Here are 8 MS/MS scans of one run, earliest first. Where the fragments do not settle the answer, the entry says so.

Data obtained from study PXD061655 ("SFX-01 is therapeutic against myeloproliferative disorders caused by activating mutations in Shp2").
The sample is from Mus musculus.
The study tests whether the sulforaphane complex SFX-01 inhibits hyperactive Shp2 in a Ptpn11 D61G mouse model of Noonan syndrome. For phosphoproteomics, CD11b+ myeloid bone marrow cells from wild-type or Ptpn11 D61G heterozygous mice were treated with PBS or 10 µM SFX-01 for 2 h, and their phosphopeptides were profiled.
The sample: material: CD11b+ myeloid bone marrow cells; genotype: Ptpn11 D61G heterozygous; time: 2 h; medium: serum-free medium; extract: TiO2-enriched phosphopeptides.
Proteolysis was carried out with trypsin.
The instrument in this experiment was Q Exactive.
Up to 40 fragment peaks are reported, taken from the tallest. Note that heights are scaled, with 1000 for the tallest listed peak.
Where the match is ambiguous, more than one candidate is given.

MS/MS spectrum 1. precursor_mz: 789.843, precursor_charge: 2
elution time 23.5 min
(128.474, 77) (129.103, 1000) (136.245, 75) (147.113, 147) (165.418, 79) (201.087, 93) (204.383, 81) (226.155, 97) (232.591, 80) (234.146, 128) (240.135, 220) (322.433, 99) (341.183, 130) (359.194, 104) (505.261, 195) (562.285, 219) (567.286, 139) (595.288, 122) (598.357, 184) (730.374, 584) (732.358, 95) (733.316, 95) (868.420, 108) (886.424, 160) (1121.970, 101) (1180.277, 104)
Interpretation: AEGSLHSS(+79.97)PAGPSSSK
Assignment confidence: likely, 75%
Other possibilities: AEGSLHS(+79.97)SPAGPSSSK (unlikely, 10%)
Marked peaks (first sequence):
(128.474, 77) [?] (129.103, 1000) [y1-H2O] (136.245, 75) [?] (147.113, 147) [y1] (165.418, 79) [?] (201.087, 93) [b2] (204.383, 81) [?] (226.155, 97) [?] (232.591, 80) [?] (234.146, 128) [y2] (240.135, 220) [?] (322.433, 99) [?] (341.183, 130) [?] (359.194, 104) [?] (505.261, 195) [y5] (562.285, 219) [y6] (567.286, 139) [a6] (595.288, 122) [b6] (598.357, 184) [?] (730.374, 584) [y8] (732.358, 95) [?] (733.316, 95) [?] (868.420, 108) [?] (886.424, 160) [y10-H3PO4] (1121.970, 101) [?] (1180.277, 104) [?]

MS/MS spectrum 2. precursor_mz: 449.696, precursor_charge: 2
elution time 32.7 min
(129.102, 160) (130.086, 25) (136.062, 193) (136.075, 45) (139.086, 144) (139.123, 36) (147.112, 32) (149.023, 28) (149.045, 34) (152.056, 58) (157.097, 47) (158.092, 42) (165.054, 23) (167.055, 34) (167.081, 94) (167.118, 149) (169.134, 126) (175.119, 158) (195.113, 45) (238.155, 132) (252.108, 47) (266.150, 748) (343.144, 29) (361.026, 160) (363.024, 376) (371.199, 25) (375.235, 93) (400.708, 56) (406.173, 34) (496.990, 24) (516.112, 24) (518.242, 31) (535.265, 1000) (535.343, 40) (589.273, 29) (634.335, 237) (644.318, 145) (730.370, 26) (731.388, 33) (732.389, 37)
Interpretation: S(+79.97)PVC(+57.02)SLR
Assignment confidence: confident, 99%
Chemical formula: C33H60N11O14PS | Backbone bonds with an ion: 5 of 6
Marked peaks:
(129.102, 160) [?] (130.086, 25) [?] (136.062, 193) [?] (136.075, 45) [?] (139.086, 144) [?] (139.123, 36) [?] (147.112, 32) [?] (149.023, 28) [?] (149.045, 34) [?] (152.056, 58) [?] (157.097, 47) [?] (158.092, 42) [y1-NH3] (165.054, 23) [?] (167.055, 34) [?] (167.081, 94) [b2-H3PO4] (167.118, 149) [?] (169.134, 126) [?] (175.119, 158) [y1] (195.113, 45) [?] (238.155, 132) [?] (252.108, 47) [?] (266.150, 748) [b3-H3PO4] (343.144, 29) [?] (361.026, 160) [?] (363.024, 376) [?] (371.199, 25) [?] (375.235, 93) [y3] (400.708, 56) [parent-H3PO4(2+)] (406.173, 34) [?] (496.990, 24) [?] (516.112, 24) [?] (518.242, 31) [y4-NH3] (535.265, 1000) [y4] (535.343, 40) [?] (589.273, 29) [?] (634.335, 237) [y5] (644.318, 145) [?] (730.370, 26) [?] (731.388, 33) [y6] (732.389, 37) [?]

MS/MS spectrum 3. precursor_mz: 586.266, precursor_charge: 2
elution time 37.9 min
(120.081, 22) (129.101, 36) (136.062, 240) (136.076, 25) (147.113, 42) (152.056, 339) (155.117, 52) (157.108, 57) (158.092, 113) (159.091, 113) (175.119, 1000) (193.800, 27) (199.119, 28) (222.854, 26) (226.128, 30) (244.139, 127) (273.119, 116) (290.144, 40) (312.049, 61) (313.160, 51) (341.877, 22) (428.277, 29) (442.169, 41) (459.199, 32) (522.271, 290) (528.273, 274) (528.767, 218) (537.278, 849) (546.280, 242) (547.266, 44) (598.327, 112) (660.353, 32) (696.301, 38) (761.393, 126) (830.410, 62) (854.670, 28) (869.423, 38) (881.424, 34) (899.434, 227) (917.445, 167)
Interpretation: RSS(+79.97)TLAWDR
Assignment confidence: probable, 90%
Other possibilities: RS(+79.97)STLAWDR (unlikely, 10%)
Chemical formula: C46H75N16O18P | Backbone bonds with an ion: 7 of 8
Marked peaks (first sequence):
(120.081, 22) [?] (129.101, 36) [?] (136.062, 240) [?] (136.076, 25) [?] (147.113, 42) [?] (152.056, 339) [?] (155.117, 52) [?] (157.108, 57) [y1-H2O] (158.092, 113) [y1-NH3] (159.091, 113) [imm. W] (175.119, 1000) [y1] (193.800, 27) [?] (199.119, 28) [?] (222.854, 26) [?] (226.128, 30) [b2-H2O] (244.139, 127) [b2] (273.119, 116) [y2-NH3] (290.144, 40) [y2] (312.049, 61) [?] (313.160, 51) [b3-H3PO4] (341.877, 22) [?] (428.277, 29) [?] (442.169, 41) [?] (459.199, 32) [y3-NH3] (522.271, 290) [?] (528.273, 274) [?] (528.767, 218) [?] (537.278, 849) [parent-H3PO4(2+)] (546.280, 242) [?] (547.266, 44) [y4] (598.327, 112) [b6-H3PO4] (660.353, 32) [y5] (696.301, 38) [b6] (761.393, 126) [y6] (830.410, 62) [y7-H3PO4] (854.670, 28) [?] (869.423, 38) [?] (881.424, 34) [?] (899.434, 227) [b8-H3PO4] (917.445, 167) [y8-H3PO4]

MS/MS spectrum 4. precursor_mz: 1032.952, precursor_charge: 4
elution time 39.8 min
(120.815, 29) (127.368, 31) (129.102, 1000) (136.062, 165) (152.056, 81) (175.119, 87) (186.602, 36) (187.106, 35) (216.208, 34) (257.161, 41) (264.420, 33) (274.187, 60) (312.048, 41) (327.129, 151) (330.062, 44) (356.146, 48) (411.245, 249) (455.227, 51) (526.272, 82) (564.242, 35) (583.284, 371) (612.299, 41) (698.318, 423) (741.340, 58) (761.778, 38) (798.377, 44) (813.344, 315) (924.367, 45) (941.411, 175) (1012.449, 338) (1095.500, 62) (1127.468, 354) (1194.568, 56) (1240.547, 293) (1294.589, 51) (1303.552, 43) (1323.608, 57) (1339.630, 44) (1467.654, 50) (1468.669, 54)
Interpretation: GAKPNDPGSAEAVEGSKPEEVGS(+79.97)EQGDSVLDAQDGDDHVR
Assignment confidence: possible, 45%
Other possibilities: GAKPNDPGSAEAVEGSKPEEVGSEQGDS(+79.97)VLDAQDGDDHVR (unlikely, 30%); GAKPNDPGSAEAVEGS(+79.97)KPEEVGSEQGDSVLDAQDGDDHVR (unlikely, 10%)
Marked peaks (first sequence):
(120.815, 29) [?] (127.368, 31) [?] (129.102, 1000) [?] (136.062, 165) [?] (152.056, 81) [?] (175.119, 87) [y1] (186.602, 36) [?] (187.106, 35) [int(SV)] (216.208, 34) [?] (257.161, 41) [b3] (264.420, 33) [?] (274.187, 60) [y2] (312.048, 41) [?] (327.129, 151) [int(PND)] (330.062, 44) [?] (356.146, 48) [int(PEE)] (411.245, 249) [y3] (455.227, 51) [int(KPND)] (526.272, 82) [y4] (564.242, 35) [y10(2+)] (583.284, 371) [b6] (612.299, 41) [?] (698.318, 423) [y6] (741.340, 58) [?] (761.778, 38) [?] (798.377, 44) [b17(2+)] (813.344, 315) [y7] (924.367, 45) [y8-NH3] (941.411, 175) [y8] (1012.449, 338) [y9] (1095.500, 62) [b12] (1127.468, 354) [y10] (1194.568, 56) [b13] (1240.547, 293) [y11] (1294.589, 51) [?] (1303.552, 43) [?] (1323.608, 57) [b14] (1339.630, 44) [y12] (1467.654, 50) [b16] (1468.669, 54) [y28-H3PO4(2+)]

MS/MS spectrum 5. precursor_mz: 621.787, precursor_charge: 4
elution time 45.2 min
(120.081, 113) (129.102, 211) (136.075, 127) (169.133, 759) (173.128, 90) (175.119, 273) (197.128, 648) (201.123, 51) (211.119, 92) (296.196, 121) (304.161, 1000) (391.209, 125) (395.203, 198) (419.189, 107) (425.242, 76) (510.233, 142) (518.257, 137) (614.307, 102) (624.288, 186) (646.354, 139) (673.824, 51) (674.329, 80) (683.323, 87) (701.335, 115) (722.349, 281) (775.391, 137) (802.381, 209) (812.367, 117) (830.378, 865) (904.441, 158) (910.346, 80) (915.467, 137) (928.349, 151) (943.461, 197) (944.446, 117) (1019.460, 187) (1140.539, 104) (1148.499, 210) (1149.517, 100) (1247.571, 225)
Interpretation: ARYPS(+79.97)GSEIPVVEDEEKVDER
Assignment confidence: probable, 90%
Other possibilities: ARYPSGS(+79.97)EIPVVEDEEKVDER (unlikely, 5%)
Chemical formula: C102H163N28O42P | Backbone bonds with an ion: 14 of 20
Marked peaks (first sequence):
(120.081, 113) [?] (129.102, 211) [?] (136.075, 127) [imm. Y] (169.133, 759) [int(PV-CO)] (173.128, 90) [?] (175.119, 273) [y1] (197.128, 648) [int(PV)] (201.123, 51) [?] (211.119, 92) [b2-NH3] (296.196, 121) [int(PVV)] (304.161, 1000) [y2] (391.209, 125) [b3] (395.203, 198) [?] (419.189, 107) [y3] (425.242, 76) [int(PVVE)] (510.233, 142) [y8(2+)] (518.257, 137) [y4] (614.307, 102) [b6-H3PO4] (624.288, 186) [y10(2+)] (646.354, 139) [y5] (673.824, 51) [y11(2+)] (674.329, 80) [y11(2+) M+1] (683.323, 87) [?] (701.335, 115) [b7-H3PO4] (722.349, 281) [y12(2+)] (775.391, 137) [y6] (802.381, 209) [?] (812.367, 117) [?] (830.378, 865) [b8-H3PO4] (904.441, 158) [y7] (910.346, 80) [b8-H2O] (915.467, 137) [?] (928.349, 151) [b8] (943.461, 197) [b9-H3PO4] (944.446, 117) [?] (1019.460, 187) [y8] (1140.539, 104) [?] (1148.499, 210) [y9] (1149.517, 100) [?] (1247.571, 225) [y10]

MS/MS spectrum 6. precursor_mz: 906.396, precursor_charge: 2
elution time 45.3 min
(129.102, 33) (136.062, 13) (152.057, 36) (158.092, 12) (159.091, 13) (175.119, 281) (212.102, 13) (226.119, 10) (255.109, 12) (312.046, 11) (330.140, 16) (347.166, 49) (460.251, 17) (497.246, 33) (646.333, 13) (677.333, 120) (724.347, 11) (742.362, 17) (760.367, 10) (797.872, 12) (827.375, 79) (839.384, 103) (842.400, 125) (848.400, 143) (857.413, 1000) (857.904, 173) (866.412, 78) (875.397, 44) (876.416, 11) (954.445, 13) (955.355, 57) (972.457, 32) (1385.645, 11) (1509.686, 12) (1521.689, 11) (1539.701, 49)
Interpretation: FGSS(+79.97)PQRDPNWIGDR
Assignment confidence: likely, 80%
Other possibilities: FGS(+79.97)SPQRDPNWIGDR (unlikely, 20%)
Marked peaks (first sequence):
(129.102, 33) [?] (136.062, 13) [?] (152.057, 36) [?] (158.092, 12) [y1-NH3] (159.091, 13) [imm. W] (175.119, 281) [y1] (212.102, 13) [int(PN)] (226.119, 10) [int(PQ)] (255.109, 12) [?] (312.046, 11) [?] (330.140, 16) [y3-NH3] (347.166, 49) [y3] (460.251, 17) [y4] (497.246, 33) [int(PQRD)] (646.333, 13) [y5] (677.333, 120) [y11(2+)] (724.347, 11) [?] (742.362, 17) [b7-H3PO4] (760.367, 10) [y6] (797.872, 12) [?] (827.375, 79) [?] (839.384, 103) [?] (842.400, 125) [?] (848.400, 143) [?] (857.413, 1000) [y7] (857.904, 173) [?] (866.412, 78) [?] (875.397, 44) [?] (876.416, 11) [?] (954.445, 13) [b9-H3PO4] (955.355, 57) [b8] (972.457, 32) [y8] (1385.645, 11) [?] (1509.686, 12) [?] (1521.689, 11) [?] (1539.701, 49) [b14-H3PO4]

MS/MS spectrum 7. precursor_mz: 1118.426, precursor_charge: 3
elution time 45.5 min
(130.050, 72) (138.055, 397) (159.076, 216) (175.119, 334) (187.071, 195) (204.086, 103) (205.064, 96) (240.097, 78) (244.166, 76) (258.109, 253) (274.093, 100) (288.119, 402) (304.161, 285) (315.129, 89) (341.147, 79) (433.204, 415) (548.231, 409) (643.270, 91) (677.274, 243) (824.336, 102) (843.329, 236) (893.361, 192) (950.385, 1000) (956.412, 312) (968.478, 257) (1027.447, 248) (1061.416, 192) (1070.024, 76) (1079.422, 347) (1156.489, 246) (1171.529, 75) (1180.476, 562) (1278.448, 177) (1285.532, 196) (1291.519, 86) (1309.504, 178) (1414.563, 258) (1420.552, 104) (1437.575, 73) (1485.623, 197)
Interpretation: TGEMTEGHIAEEEAM(+15.99)GEQETEGS(+79.97)FEDEER
Assignment confidence: confident, 99%
Chemical formula: C130H198N35O63PS2 | Backbone bonds with an ion: 15 of 28
Marked peaks:
(130.050, 72) [?] (138.055, 397) [?] (159.076, 216) [b2] (175.119, 334) [y1] (187.071, 195) [int(GE)] (204.086, 103) [?] (205.064, 96) [int(M(+15.99)G)] (240.097, 78) [int(EQ-H2O)] (244.166, 76) [?] (258.109, 253) [int(EQ)] (274.093, 100) [?] (288.119, 402) [b3] (304.161, 285) [y2] (315.129, 89) [int(GEQ)] (341.147, 79) [?] (433.204, 415) [y3] (548.231, 409) [y4] (643.270, 91) [b12(2+)] (677.274, 243) [y5] (824.336, 102) [y6] (843.329, 236) [b8] (893.361, 192) [y7-H3PO4] (950.385, 1000) [y8-H3PO4] (956.412, 312) [b9] (968.478, 257) [?] (1027.447, 248) [b10] (1061.416, 192) [?] (1070.024, 76) [?] (1079.422, 347) [y9-H3PO4] (1156.489, 246) [b11] (1171.529, 75) [?] (1180.476, 562) [y10-H3PO4] (1278.448, 177) [y10] (1285.532, 196) [b12] (1291.519, 86) [?] (1309.504, 178) [y11-H3PO4] (1414.563, 258) [?] (1420.552, 104) [?] (1437.575, 73) [y12-H3PO4] (1485.623, 197) [b14]

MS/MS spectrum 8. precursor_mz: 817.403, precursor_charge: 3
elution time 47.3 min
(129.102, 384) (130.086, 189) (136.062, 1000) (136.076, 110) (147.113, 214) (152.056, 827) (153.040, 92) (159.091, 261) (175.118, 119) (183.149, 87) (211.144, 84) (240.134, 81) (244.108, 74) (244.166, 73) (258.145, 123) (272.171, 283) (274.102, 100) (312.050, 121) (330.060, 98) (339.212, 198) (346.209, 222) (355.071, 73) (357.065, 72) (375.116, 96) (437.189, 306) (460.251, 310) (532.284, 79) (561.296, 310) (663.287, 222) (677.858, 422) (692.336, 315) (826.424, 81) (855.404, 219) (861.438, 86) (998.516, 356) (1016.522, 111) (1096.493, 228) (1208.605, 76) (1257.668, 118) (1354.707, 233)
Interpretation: LRS(+79.97)PEPQAHPPSGSGGLLGWAQK
Assignment confidence: probable, 90%
Chemical formula: C105H165N32O34P | Backbone bonds with an ion: 7 of 22
Marked peaks:
(129.102, 384) [y1-H2O] (130.086, 189) [y1-NH3] (136.062, 1000) [?] (136.076, 110) [?] (147.113, 214) [y1] (152.056, 827) [?] (153.040, 92) [?] (159.091, 261) [imm. W] (175.118, 119) [?] (183.149, 87) [?] (211.144, 84) [?] (240.134, 81) [?] (244.108, 74) [?] (244.166, 73) [?] (258.145, 123) [y2-NH3] (272.171, 283) [?] (274.102, 100) [?] (312.050, 121) [?] (330.060, 98) [?] (339.212, 198) [b3-H3PO4] (346.209, 222) [y3] (355.071, 73) [?] (357.065, 72) [?] (375.116, 96) [?] (437.189, 306) [b3] (460.251, 310) [?] (532.284, 79) [y4] (561.296, 310) [?] (663.287, 222) [b5] (677.858, 422) [y14(2+)] (692.336, 315) [?] (826.424, 81) [?] (855.404, 219) [?] (861.438, 86) [?] (998.516, 356) [b9-H3PO4] (1016.522, 111) [?] (1096.493, 228) [b9] (1208.605, 76) [?] (1257.668, 118) [y13] (1354.707, 233) [y14]